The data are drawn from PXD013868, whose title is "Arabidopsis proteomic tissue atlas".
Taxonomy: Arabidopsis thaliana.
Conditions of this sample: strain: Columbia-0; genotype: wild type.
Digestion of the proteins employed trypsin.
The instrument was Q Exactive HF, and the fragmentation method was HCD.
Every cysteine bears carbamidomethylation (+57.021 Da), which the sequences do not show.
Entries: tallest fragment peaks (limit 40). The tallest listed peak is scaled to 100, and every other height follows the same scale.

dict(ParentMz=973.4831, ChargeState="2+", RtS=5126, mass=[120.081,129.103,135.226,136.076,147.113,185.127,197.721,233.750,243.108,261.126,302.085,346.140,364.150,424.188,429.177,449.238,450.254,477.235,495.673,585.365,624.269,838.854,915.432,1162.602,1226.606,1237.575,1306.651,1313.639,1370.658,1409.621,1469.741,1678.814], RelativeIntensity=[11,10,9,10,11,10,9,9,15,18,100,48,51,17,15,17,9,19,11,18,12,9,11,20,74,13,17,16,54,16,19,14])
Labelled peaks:
147.113 → y1
585.365 → y5
1226.606 → y10
1313.639 → y11
1370.658 → y12
1469.741 → y13
364.150 → b3
477.235 → b4
129.103 → y1-H2O
346.140 → b3-H2O
449.238 → a4
424.188 → int PYY
120.081 → imm F
136.076 → imm Y
Call: FSEIVGSPYYM(ox)APEVLK
Confidence in the match: 0.90
Alternative assignments: nothing close
Modified residues: oxidation on M11
Theoretical neutral mass: 1944.9543 Da
Precursor error: -1.4 ppm
Cleavages seen: 7 of 16
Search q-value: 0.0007
Protein: Calcium-dependent protein kinase 13 (CPK13, Q8W4I7)
Precursor neutral mass: 1944.952 Da